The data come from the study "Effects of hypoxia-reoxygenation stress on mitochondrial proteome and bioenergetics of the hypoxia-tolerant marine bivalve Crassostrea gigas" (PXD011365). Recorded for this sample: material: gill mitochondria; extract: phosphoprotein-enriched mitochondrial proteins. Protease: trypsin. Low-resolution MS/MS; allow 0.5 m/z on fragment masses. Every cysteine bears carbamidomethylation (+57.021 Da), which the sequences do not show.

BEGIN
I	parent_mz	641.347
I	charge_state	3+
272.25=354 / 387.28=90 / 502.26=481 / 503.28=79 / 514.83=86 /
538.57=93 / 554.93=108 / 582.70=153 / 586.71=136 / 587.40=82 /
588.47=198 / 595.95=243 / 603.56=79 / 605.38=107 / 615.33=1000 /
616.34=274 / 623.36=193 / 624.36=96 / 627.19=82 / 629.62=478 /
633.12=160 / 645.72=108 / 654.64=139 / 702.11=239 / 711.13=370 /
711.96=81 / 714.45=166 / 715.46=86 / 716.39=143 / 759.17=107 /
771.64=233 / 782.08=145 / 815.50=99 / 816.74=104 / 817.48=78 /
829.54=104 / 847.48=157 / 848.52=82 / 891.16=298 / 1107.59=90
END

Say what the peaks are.
* 272.25 = y2
* 387.28 = y3
* 502.26 = y4
* 503.28 = y4 iso1
* 538.57 = y9(2+)
* 595.95 = b10-H2O(2+)
* 615.33 = y5
* 616.34 = y5 iso1
* 654.64 = b11(2+)
* 702.11 = b12-H2O(2+)
* 711.13 = b12(2+)
* 714.45 = y6
* 715.46 = y6 iso1
* 716.39 = b6-H2O
* 759.17 = y13(2+)
* 815.50 = y7
* 829.54 = b7-H2O
* 847.48 = b7
* 848.52 = b7 iso1
* 1107.59 = b9

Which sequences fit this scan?
EIYTNLILFTVLDDPR - firm, 99%

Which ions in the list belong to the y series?
y2, y3, y4, y5, y6, y7, y9 and y13.

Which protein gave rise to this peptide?
SH3 domain-containing protein (A0A8W8NMK0), residues 146 to 161; it is shared, with other genes numbering 3.

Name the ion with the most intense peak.
m/z 615.33 represents y5, namely the last 5 residues (LDDPR), charge 1+.

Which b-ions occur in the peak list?
b7, b9, b11 and b12.